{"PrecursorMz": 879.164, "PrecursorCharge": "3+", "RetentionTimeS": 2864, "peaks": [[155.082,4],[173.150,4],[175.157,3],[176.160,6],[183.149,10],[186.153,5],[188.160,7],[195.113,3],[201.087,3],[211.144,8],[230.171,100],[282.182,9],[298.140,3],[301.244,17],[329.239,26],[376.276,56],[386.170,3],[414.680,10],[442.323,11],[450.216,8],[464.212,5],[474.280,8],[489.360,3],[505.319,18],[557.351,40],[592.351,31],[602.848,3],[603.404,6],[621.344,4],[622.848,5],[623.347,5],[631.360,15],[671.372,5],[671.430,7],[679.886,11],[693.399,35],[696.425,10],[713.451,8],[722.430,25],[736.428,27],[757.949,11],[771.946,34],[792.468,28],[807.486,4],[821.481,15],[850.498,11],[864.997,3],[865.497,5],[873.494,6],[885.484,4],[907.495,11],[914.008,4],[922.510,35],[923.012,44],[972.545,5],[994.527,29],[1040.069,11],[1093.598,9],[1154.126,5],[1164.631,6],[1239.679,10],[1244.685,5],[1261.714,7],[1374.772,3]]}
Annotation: 376.276 [y1 +K[TMT6plex]]; 505.319 [y2 +E]; 592.351 [y3 +S]; 693.399 [y4 +T]; 792.468 [y5 +V]; 907.495 [y6 +D]; 994.527 [y7 +S]; 1093.598 [y8 +V]; 1164.631 [y9 +A]; 1374.772 [y11 +PL]; 1040.069 [y18^2]; 1154.126 [y20^2 +LD]; 329.239 [b1 +[TMT6plex]-V]; 442.323 [b2 +L]; 557.351 [b3 +D]; 713.451 [b4 +R]; 602.848 [b9^2]; 1261.714 [b10 +G]; 631.360 [b10^2]; 679.886 [b11^2 +P]; 736.428 [b12^2 +L]; 771.946 [b13^2 +A]; 821.481 [b14^2 +V]; 864.997 [b15^2 +S]; 922.510 [b16^2 +D]; 696.425 [b4-NH3]; 850.498 [b6-NH3]; 474.280 [b7-NH3^2]; 1244.685 [b10-NH3]; 622.848 [b10-NH3^2]; 671.372 [b11-NH3^2]; 301.244 [a1]; 873.494 [p-NH3^3]; 155.082 [int. PG]; 183.149 [int. PL-CO]; 195.113 [int. PP]; 201.087 [int. E[Methyl]G]; 211.144 [int. PL]; 282.182 [int. PLA]; 298.140 [int. PE[Methyl]G]; 230.171 [intact tag]; 623.347 [b10-NH3^2 13C]; 865.497 [b15^2 13C]; 923.012 [b16^2 13C]
Peptide: [TMT6plex]-VLDRPGPPE[Methyl]GPLAVSDVTSEK[TMT6plex] [85%]
Chemical formula: C111[13C]8H197N27[15N]2O37
Matched intensity: 85%
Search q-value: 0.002
Protein: Titin (Ttn, A2ASS6)
Protein's organism: Mus musculus
Measured neutral mass: 2634.470 Da
Residues whose order the peaks leave open: P5-E9

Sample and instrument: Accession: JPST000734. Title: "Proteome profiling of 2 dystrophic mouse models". The sample material stems from Mus musculus. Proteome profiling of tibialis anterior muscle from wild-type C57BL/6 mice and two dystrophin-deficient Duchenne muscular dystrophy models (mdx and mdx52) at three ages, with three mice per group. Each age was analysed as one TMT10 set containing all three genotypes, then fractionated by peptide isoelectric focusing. The sample: strain: C57BL/6 background; material: tibialis anterior muscle; health: mixed: healthy and Duchenne muscular dystrophy models; time: 16 weeks of age; multiplexed genotypes: wild type, mdx, mdx52 (3 mice each); fraction: IEF fraction 54. The proteins underwent trypsin digestion. Instrument: Q Exactive, HCD.